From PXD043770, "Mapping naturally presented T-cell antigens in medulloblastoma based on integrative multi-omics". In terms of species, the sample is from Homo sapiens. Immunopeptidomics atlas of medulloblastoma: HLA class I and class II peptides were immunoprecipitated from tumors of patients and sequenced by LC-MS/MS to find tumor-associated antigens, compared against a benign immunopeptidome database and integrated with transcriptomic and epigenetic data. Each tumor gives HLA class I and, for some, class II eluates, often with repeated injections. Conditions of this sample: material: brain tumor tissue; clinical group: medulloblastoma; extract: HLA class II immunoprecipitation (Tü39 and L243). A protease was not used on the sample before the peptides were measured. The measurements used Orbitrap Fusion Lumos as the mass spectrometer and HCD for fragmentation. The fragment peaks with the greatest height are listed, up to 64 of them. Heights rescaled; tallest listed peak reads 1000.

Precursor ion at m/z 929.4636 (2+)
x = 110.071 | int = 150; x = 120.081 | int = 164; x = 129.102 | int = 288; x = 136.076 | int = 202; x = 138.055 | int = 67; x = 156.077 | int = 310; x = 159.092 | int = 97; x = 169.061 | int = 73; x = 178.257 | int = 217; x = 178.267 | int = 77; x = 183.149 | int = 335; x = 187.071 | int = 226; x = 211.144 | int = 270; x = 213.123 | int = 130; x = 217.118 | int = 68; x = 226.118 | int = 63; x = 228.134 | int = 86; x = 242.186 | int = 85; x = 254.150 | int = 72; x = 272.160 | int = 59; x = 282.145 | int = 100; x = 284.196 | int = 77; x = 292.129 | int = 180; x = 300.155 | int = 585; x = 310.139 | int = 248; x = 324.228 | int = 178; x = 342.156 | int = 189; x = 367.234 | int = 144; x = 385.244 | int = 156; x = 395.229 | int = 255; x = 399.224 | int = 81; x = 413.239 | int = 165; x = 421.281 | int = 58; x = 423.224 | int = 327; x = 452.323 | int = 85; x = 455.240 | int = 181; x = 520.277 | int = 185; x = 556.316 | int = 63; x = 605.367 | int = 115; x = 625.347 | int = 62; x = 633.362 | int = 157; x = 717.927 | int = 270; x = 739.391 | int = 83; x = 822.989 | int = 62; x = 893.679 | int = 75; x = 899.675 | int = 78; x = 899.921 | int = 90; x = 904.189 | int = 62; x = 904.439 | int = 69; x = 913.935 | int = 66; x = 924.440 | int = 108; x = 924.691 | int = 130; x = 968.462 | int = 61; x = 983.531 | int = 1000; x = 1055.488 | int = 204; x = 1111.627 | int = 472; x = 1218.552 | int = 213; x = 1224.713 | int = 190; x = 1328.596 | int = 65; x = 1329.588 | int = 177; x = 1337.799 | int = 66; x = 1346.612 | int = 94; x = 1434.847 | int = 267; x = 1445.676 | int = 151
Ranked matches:
1) EGLIVQYSNDNGILWH, probability 99%
Modifications: none
Molecular formula: C84H124N22O26
Calculated monoisotopic mass: 1856.9057 Da
Precursor mass error: +3.7 ppm
Matched intensity: 37%
Backbone bonds with an ion: 12 of 15
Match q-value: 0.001
Protein match: Reelin (RELN, P78509)
Location: 1529-1544
Species: Homo sapiens
Precursor neutral mass: 1856.913 Da
Order not shown by the fragments: E1-G2, N9-D10, G12-I13
Explained peaks: 156.077 -> y1; 342.156 -> y2; 455.240 -> y3; 625.347 -> y5; 739.391 -> y6; 968.462 -> y8; 1055.488 -> y9; 1218.552 -> y10; 1346.612 -> y11; 1445.676 -> y12; 187.071 -> b2; 300.155 -> b3; 413.239 -> b4; 1328.596 -> y11-H2O; 1329.588 -> y11-NH3; 169.061 -> b2-H2O; 282.145 -> b3-H2O; 395.229 -> b4-H2O; 272.160 -> a3; 385.244 -> a4; 284.196 -> internal-GLI; 110.071 -> immonium H; 136.076 -> immonium Y; 159.092 -> immonium W